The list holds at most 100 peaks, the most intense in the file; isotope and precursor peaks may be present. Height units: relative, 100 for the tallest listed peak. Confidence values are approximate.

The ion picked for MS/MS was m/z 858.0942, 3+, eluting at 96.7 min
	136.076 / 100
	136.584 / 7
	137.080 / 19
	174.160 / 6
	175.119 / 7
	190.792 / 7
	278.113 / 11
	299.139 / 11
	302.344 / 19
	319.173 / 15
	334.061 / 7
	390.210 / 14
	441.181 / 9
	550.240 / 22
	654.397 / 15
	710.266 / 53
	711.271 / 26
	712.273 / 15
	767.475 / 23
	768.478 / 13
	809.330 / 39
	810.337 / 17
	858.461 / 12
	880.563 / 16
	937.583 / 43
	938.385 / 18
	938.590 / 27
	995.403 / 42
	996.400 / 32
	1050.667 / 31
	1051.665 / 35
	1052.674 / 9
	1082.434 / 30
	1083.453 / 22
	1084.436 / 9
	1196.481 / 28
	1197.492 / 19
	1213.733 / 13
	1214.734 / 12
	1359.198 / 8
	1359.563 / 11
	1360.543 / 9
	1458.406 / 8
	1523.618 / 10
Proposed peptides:
1. KAVQNIILGIYYNSGEVC[Carbamidomethyl]C[Carbamidomethyl]AGSR: 99%
Modifications: carbamidomethylation on C18 and carbamidomethylation on C19
Precursor error: +1.3 ppm
Matched intensity: 83%
Bond coverage: 16 of 22
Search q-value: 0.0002
Observed mass: 2571.261 Da
Residues the ladder does not order: K1-I6, G21-S22
Explained peaks:
| m/z | ion |
|---|---|
| 175.119 | y1 |
| 319.173 | y3 |
| 390.210 | y4 |
| 550.240 | y5 |
| 710.266 | y6 |
| 809.330 | y7 |
| 938.385 | y8 |
| 995.403 | y9 |
| 1082.434 | y10 |
| 1196.481 | y11 |
| 654.397 | b6 |
| 767.475 | b7 |
| 880.563 | b8 |
| 937.583 | b9 |
| 1050.667 | b10 |
| 1213.733 | b11 |
| 278.113 | internal YN |
| 136.076 | Y immonium |
| 137.080 | Y immonium 13C |
| 711.271 | y6 13C |
| 712.273 | y6 13C2 |
| 768.478 | b7 13C |
| 810.337 | y7 13C |
| 938.590 | b9 13C |
| 996.400 | y9 13C |
| 1051.665 | b10 13C |
| 1052.674 | b10 13C2 |
| 1197.492 | y11 13C |
| 1214.734 | b11 13C |

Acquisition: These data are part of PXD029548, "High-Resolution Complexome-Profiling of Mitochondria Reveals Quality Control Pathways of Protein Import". Sample from Saccharomyces cerevisiae. Recorded for this sample: material: isolated mitochondria; extract: digitonin-solubilised protein complexes, blue native gel slice; fraction: gel slice 113. enzyme=trypsin. Spectrometer: Orbitrap Exploris 480.